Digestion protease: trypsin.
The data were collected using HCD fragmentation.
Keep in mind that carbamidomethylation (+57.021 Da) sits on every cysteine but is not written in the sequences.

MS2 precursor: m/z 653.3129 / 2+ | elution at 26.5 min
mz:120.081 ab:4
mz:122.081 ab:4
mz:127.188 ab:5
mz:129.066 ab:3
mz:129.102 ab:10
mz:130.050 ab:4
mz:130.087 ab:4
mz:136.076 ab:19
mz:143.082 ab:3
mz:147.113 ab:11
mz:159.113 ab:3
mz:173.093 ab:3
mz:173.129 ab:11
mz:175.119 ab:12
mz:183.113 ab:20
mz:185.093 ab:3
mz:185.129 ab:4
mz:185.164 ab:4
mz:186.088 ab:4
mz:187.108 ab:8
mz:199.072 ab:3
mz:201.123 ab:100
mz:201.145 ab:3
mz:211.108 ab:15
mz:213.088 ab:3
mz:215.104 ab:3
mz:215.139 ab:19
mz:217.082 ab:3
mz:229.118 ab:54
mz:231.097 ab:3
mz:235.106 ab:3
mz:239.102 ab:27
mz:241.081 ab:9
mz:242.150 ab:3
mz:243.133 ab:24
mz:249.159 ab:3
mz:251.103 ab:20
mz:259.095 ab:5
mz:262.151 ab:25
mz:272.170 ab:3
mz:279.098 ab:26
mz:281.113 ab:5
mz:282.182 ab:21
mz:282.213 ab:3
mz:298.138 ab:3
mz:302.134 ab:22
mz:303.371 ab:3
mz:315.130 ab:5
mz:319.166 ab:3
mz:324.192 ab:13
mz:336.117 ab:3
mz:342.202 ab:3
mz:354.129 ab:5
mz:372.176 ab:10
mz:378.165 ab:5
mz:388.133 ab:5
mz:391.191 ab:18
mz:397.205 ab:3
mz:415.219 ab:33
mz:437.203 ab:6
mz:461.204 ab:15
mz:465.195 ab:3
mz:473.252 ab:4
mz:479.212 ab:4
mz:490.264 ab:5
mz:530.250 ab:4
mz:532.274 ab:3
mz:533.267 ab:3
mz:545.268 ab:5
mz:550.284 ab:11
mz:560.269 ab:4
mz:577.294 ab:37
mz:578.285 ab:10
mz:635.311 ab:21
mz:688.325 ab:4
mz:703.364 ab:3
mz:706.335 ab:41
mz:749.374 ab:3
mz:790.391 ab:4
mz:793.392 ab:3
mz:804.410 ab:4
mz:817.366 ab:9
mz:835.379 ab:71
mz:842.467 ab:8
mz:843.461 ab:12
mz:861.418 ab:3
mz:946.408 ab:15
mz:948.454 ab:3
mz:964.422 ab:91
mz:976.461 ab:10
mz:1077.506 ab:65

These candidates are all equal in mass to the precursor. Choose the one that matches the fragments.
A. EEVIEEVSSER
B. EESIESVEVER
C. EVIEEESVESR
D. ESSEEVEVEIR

Answer: C (EVIEEESVESR).

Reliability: 99%
Peak identities: 201.123 is a2+ | 964.422 is y8+ | 835.379 is y7+ | 1077.506 is y9+ | 229.118 is b2+ | 706.335 is y6+ | 577.294 is y5+ | 262.151 is y2+ | 243.133 is internal-IE | 215.139 is internal-IE-CO | 391.191 is y3+ | 946.408 is y8-H2O+ | 211.108 is b2-H2O+ | 324.192 is b3-H2O+ | 175.119 is y1+ | 372.176 is internal-IEE | 241.081 is internal-EE-H2O | 817.366 is y7-H2O+ | 187.108 is internal-SV | 490.264 is y4+ | 259.095 is internal-EE | 388.133 is internal-EEE | 560.269 is y5-NH3+ | 688.325 is y6-H2O+ | 530.250 is y9-H2O++ | 217.082 is internal-ES | 342.202 is b3+ | 199.072 is internal-ES-H2O | 231.097 is internal-EE-CO | 159.113 is internal-SV-CO